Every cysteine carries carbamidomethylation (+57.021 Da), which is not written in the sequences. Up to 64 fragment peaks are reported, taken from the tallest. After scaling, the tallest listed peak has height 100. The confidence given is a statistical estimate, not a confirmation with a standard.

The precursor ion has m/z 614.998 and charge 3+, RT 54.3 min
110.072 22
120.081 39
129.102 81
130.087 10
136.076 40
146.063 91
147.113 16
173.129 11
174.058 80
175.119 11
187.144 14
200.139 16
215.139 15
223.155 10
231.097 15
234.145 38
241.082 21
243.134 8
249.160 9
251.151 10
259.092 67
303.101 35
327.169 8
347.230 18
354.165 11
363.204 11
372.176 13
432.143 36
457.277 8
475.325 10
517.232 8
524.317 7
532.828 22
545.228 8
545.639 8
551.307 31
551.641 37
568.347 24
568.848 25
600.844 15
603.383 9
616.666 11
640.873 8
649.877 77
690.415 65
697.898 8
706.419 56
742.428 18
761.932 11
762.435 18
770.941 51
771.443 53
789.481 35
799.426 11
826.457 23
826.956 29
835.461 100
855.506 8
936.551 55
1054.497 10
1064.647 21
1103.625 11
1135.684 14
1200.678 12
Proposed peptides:
#1 [Acetyl]-MEEIYAKFVSQKISK | 90%
Modified residues: acetylation on the N-terminus | Intensity explained: 84% | Bonds covered: 14 of 14 | Protein match: Nucleoporin Nup43 (NUP43, Q8NFH3) | Protein positions: 1-15 | Residues the ladder does not order: none
Annotation: y14(2+) (835.461); a1 (146.063); y1-H2O (129.102); b1 (174.058); y11(2+) (649.877); internal EE (259.092); y6 (690.415); y12(2+) (706.419); y8 (936.551); y13(2+) 13C (771.443); y13(2+) (770.941); imm. Y (136.076); imm. F (120.081); y2 (234.145); b3 (432.143); b2 (303.101); y7 (789.481); y14-NH3(2+) (826.956); y10(2+) 13C (568.848); y10(2+) (568.347); y14-H2O(2+) (826.457); y9(2+) (532.828); internal EE-H2O (241.082); y9 (1064.647); y13-H2O(2+) 13C (762.435); y3 (347.230); y1 (147.113); internal AK (200.139); internal EE-CO (231.097); internal EI-CO (215.139); y10 (1135.684); internal EEI (372.176); y13-H2O(2+) (761.932); internal YAK (363.204); internal EEI-H2O (354.165); y1-NH3 (130.087); y4 (475.325); b8 (1054.497); y5 (603.383); internal EI (243.134); b4 (545.228); a4 (517.232); y11-H2O(2+) (640.873); internal SQKI (457.277); y9-NH3(2+) (524.317)

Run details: The analysed material came from Homo sapiens. Proteins were proteolysed with trypsin. Fragmentation type: HCD.